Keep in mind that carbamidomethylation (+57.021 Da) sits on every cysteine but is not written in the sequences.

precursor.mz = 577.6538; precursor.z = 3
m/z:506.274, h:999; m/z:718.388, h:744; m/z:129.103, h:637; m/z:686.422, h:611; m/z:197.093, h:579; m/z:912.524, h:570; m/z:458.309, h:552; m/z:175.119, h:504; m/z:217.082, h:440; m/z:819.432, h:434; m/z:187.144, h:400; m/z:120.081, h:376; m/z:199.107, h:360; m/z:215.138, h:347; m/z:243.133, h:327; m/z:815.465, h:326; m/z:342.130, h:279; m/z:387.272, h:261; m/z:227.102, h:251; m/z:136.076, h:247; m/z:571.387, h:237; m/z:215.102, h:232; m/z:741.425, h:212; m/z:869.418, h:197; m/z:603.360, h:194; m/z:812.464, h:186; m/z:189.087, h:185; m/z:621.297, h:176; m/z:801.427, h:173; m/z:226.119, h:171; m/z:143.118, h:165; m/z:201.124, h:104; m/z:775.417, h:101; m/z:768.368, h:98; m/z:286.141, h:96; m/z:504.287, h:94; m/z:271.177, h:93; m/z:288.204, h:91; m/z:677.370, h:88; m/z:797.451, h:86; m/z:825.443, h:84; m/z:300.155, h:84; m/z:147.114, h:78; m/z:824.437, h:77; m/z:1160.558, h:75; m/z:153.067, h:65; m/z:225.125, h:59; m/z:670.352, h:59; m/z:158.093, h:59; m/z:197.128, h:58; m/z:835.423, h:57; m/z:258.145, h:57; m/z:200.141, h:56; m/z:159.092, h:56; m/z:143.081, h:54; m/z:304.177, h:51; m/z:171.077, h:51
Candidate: FRVTVDTPEDLAVIR [confident]
Modifications: none
Monoisotopic mass: 1729.9363 Da
Error: +1.9 ppm
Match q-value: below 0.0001
Observed mass: 1729.940 Da
Order not fixed by the main ion series: F1-R2, V3-T4
Peak annotations: immonium F 120.081; y(1)-NH3 158.093; y(1) 175.119; int DT-CO 189.087; int TP 199.107; int VT 201.124; int VD 215.102; int DT 217.082; int PE 227.102; y(2)-NH3 271.177; y(2) 288.204; int DLA 300.155; b(2) 304.177; int PED 342.130; y(3) 387.272; y(4) 458.309; b(4) 504.287; y(5) 571.387; b(5) 603.360; y(6) 686.422; b(6) 718.388; y(7)-H2O 797.451; b(7)-H2O 801.427; y(7) 815.465; b(7) 819.432; y(8) 912.524; b(10) 1160.558

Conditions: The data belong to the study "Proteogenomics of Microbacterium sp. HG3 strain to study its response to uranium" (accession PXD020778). The biological material was derived from Microbacterium sp. Conditions of this sample: strain: HG3. The sample was digested using trypsin. MS/MS acquired on Q Exactive HF.